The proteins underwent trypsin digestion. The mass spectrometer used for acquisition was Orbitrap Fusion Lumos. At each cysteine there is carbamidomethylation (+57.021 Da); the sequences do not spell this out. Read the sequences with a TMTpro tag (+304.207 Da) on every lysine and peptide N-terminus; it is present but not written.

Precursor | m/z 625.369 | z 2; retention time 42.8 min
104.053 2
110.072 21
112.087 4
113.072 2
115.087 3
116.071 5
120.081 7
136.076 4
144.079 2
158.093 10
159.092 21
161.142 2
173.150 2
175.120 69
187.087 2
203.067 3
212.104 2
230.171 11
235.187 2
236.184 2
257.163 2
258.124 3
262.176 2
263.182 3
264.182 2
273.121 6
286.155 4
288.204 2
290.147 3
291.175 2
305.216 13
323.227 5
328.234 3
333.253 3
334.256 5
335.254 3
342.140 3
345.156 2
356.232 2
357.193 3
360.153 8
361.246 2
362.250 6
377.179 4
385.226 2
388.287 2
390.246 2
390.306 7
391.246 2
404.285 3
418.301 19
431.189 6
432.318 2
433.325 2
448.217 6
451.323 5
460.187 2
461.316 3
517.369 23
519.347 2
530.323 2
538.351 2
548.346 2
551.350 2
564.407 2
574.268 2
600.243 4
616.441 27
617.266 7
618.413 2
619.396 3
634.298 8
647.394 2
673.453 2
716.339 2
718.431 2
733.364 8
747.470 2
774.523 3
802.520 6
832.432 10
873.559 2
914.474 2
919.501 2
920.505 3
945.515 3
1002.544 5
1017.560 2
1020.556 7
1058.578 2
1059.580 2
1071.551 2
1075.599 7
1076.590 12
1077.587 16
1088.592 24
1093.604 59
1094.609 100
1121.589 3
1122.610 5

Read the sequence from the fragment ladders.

Neutral mass 1248.723 Da (precursor m/z 625.369, 2+).

y ions: C-terminus first, starting mass water plus a proton (19.018):
y1 175.120: +156.102 = R
y2 290.147: +115.027 = D
y3 377.179: +87.032 = S
y4 448.217: +71.038 = A
y5 634.298: +186.081 = W
y6 733.364: +99.066 = V
y7 832.432: +99.068 = V
What is left from the last y ion to MH+: 417.30 = L/I with the terminal +304.21

b-ion ladder, read starting at the N-terminus, from a single proton (1.007):
b1 418.301: +417.294 = L/I with the terminal +304.21
b2 517.369: +99.068 = V
b3 616.441: +99.072 = V
b4 802.520: +186.079 = W
b5 873.559: +71.039 = A
b7 1075.599: +202.040 = a gap that could be D + S
How far from the last b ion to MH+ minus water? 156.12 = R

Match = LVVWASDR, mass (calc.) = 1248.715 Da. Caveat: nothing in these steps tells L from I.

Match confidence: very high
Peaks accounted for: immonium R-NH3 = 112.087 | y1-NH3 = 158.093 | immonium W = 159.092 | y1 = 175.120 | y2-NH3 = 273.121 | y2 = 290.147 | cleaved tag = 305.216 | internal WAS = 345.156 | internal VWA = 357.193 | y3-NH3 = 360.153 | y3 = 377.179 | internal VVW = 385.226 | a1 = 390.306 | b1 = 418.301 | y4-NH3 = 431.189 | y4 = 448.217 | internal WASD = 460.187 | b2 = 517.369 | b3 = 616.441 | y5-NH3 = 617.266 | y5 = 634.298 | y6-NH3 = 716.339 | y6 = 733.364 | a4 = 774.523 | b4 = 802.520 | y7 = 832.432 | b5 = 873.559 | b7 = 1075.599